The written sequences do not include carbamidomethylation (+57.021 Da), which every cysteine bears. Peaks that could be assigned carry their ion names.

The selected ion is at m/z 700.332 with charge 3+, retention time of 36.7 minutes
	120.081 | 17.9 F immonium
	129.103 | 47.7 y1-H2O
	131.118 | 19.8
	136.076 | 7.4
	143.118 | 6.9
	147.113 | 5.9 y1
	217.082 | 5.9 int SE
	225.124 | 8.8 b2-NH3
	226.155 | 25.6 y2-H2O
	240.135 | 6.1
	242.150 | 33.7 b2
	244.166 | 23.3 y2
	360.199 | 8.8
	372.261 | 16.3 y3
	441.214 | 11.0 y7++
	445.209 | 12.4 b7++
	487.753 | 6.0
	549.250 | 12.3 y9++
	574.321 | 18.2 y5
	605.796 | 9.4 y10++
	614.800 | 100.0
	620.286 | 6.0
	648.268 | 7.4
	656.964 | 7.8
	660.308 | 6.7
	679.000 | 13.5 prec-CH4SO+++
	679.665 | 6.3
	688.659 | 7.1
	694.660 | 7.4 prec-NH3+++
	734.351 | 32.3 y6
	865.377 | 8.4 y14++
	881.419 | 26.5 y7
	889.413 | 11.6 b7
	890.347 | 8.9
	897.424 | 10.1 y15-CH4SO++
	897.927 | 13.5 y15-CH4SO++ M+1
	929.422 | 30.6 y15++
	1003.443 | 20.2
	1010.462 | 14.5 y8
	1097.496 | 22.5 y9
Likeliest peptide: LQKEM[Oxidation]QDLSEFCSDKPK
Confidence: secure
Modified residues: oxidation on M5
Calculated mass: 2097.9711 Da
Backbone bonds with an ion: 11 of 16
Protein: PAT complex subunit CCDC47 (CCDC47, Q96A33)
Protein positions: 272-288
Protein's organism: Homo sapiens
Measured neutral mass: 2097.974 Da
Residues whose order the peaks leave open: L1-Q2, E4-D7, S13-D14

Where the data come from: Source species: Homo sapiens. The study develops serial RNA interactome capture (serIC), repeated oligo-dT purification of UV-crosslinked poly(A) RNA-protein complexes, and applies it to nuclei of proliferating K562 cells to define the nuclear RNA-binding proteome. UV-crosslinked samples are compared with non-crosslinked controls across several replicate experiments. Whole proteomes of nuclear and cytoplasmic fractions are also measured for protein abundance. The sample: strain: K562; material: nuclear fraction; extract: total protein; method: nanoLC-MS/MS Q Exactive Plus, data-dependent. Protease: trypsin. Fragmentation used: HCD.